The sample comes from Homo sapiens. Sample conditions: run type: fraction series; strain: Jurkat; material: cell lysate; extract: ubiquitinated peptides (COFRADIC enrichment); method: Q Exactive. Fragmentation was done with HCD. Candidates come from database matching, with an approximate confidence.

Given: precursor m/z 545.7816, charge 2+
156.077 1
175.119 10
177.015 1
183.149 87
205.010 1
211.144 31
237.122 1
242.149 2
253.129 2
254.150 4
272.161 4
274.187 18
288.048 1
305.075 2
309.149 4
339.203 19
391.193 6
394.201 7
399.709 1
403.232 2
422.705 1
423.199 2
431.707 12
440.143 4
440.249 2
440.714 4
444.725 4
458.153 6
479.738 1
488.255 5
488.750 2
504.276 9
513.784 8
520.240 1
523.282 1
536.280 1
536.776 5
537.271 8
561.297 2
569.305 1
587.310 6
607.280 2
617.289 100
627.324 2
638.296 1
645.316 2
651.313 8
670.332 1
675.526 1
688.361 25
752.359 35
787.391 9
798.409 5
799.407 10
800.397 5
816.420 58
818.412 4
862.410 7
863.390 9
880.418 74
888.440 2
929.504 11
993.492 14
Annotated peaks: 175.119 -> y1 +R, 274.187 -> y2 +V, 403.232 -> y3 +E, 504.276 -> y4 +T, 651.313 -> y5 +M(ox), 752.359 -> y6 +T, 880.418 -> y7 +Q, 440.714 -> y7 2+, 211.144 -> b2 +PI, 339.203 -> b3 +Q, 440.249 -> b4 +T, 587.310 -> y5-CH4SO, 688.361 -> y6-CH4SO, 816.420 -> y7-CH4SO, 862.410 -> y7-H2O, 863.390 -> y7-NH3, 431.707 -> y7-H2O 2+, 929.504 -> y8-CH4SO, 488.255 -> y8-H2O 2+, 183.149 -> a2, 513.784 -> p-CH4SO 2+, 536.776 -> p-H2O 2+, 537.271 -> p-NH3 2+, 242.149 -> int. IQ
Peptide call: PIQTM(ox)TEVR
ID confidence: secure, 99%
Other candidates: n/a
Intensity explained: 67%
Source protein: T-complex protein 1 subunit epsilon (CCT5, P48643)
Position in protein: 470-478
Neutral mass: 1089.549 Da
Order not shown by the fragments: P1-I2